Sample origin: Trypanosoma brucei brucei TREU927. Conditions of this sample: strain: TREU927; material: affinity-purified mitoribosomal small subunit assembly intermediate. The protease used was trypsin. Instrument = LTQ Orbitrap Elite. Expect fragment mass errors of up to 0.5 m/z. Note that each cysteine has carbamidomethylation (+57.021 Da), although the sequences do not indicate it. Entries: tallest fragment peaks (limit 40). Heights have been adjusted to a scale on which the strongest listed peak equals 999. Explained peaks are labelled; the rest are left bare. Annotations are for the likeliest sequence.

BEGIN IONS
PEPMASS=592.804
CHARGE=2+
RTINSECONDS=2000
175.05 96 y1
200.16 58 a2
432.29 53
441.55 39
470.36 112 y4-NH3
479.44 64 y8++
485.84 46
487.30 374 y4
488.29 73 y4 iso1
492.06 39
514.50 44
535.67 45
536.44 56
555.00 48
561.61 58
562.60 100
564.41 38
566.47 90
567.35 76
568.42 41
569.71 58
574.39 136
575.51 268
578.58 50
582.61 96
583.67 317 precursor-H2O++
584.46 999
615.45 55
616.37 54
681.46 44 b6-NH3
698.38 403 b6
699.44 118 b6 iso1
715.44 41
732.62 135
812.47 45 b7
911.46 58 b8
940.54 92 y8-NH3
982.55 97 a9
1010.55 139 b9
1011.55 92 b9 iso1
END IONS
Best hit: NIYGIDNVVR plus a sodium ion in place of a proton (+21.982 Da), site not determined
Estimated confidence: 90%
Protein's organism: Trypanosoma brucei